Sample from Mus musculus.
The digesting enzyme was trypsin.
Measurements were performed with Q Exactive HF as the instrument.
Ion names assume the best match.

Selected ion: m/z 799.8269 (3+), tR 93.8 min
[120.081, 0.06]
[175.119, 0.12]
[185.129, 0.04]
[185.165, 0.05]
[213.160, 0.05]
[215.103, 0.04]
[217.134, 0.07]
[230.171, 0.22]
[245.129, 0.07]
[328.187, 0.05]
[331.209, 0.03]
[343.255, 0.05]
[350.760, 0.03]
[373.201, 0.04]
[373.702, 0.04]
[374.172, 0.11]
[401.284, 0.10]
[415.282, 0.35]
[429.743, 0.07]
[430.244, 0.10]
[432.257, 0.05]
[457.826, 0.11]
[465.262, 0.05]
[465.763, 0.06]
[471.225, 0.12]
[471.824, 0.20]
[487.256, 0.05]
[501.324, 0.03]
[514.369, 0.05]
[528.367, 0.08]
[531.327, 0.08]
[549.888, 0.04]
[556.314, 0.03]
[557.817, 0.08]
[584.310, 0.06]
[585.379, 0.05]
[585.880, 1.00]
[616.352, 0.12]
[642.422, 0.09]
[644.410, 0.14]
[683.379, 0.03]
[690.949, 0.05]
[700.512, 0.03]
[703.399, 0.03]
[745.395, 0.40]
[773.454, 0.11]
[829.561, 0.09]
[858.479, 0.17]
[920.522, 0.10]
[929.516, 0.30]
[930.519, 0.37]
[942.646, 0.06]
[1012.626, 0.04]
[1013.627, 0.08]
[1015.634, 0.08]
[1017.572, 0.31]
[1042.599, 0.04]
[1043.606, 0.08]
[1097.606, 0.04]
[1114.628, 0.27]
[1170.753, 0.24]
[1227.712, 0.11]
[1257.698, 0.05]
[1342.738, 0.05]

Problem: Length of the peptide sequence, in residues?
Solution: Number of residues: 17.

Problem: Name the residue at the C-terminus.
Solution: R (arginine).

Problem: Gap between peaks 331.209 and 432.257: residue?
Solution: A difference of 101.048 is observed; it matches threonine (T), residue mass 101.048.

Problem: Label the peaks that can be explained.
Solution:
ion	m/z
y1	175.119
y3	331.209
y4	432.257
y5	531.327
y6	644.410
y7	773.454
y8	920.522
y9	1017.572
y10	1114.628
y10^2	557.817
y11	1227.712
y12	1342.738
b1	343.255
b2	700.512
b2^2	350.760
b3	829.561
b3^2	415.282
b4	942.646
b4^2	471.824
b5^2	528.367
b6	1170.753
b6^2	585.880
b7^2	642.422
b8^2	690.949
y10-17	1097.606
internal IV-28	185.165
internal IV	213.160
internal PF-28	217.134
internal PF	245.129
internal PFE	374.172
internal PPFE	471.225
internal PFEI	487.256
internal PPFEI	584.310
internal PPFEIV	683.379
F immonium	120.081
intact tag	230.171

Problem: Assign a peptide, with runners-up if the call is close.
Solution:
* (+229.16)-LK(+229.16)ELIDLPPFEIVTGVR (firm)